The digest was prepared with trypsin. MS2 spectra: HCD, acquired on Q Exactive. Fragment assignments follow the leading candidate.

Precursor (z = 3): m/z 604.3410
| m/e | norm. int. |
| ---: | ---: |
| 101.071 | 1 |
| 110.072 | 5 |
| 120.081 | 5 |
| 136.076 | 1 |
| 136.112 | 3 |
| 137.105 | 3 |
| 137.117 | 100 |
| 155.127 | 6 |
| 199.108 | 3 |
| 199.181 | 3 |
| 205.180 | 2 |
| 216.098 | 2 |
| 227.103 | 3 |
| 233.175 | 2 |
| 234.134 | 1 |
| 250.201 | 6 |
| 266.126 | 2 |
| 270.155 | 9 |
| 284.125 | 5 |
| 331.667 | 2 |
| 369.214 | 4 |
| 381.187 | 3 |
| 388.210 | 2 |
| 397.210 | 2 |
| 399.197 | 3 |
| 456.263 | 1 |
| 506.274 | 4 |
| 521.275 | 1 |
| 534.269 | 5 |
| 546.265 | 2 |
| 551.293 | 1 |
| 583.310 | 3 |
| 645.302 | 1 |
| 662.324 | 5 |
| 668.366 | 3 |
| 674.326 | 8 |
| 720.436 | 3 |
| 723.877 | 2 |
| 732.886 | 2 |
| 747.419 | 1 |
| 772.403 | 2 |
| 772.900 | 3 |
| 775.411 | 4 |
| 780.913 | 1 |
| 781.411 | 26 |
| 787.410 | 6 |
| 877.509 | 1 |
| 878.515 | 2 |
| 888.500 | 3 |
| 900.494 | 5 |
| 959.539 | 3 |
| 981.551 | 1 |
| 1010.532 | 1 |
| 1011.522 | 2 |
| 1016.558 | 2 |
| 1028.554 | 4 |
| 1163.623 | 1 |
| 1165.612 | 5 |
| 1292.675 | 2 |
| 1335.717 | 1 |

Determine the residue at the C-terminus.
Lysine, K.

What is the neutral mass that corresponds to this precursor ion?
The expression (m/z − 1.00728) × 3 evaluates to 1810.001 Da.

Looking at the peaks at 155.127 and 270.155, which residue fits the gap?
The observed gap, 115.028, agrees with the residue mass of aspartate (D), 115.027.

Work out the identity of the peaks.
[(155.127, "y1 +K(+8)"), (270.155, "y2 +D"), (399.197, "y3 +E"), (546.265, "y4 +F"), (674.326, "y6 +AG"), (787.410, "y7 +L"), (900.494, "y8 +L"), (1028.554, "y9 +Q"), (1165.612, "y10 +H"), (583.310, "y10^2"), (1335.717, "y12 +GL"), (668.366, "y12^2"), (732.886, "y13^2 +E"), (781.411, "y14^2 +P"), (521.275, "y14^3"), (250.201, "b2 +LK(+8)"), (456.263, "b8^2"), (137.117, "y1-H2O"), (381.187, "y3-H2O"), (1011.522, "y9-NH3"), (723.877, "y13-H2O^2"), (772.403, "y14-H2O^2"), (772.900, "y14-NH3^2"), (233.175, "b2-NH3"), (199.108, "PE-CO internal"), (227.103, "PE internal"), (266.126, "HQ internal"), (284.125, "PEG internal"), (397.210, "PEGL internal"), (534.269, "PEGLH internal"), (662.324, "PEGLHQ internal"), (101.071, "imm(Q)"), (110.072, "imm(H)"), (120.081, "imm(F)")]

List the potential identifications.
* LK(+8)PEGLHQLLAGFEDK(+8) [99%]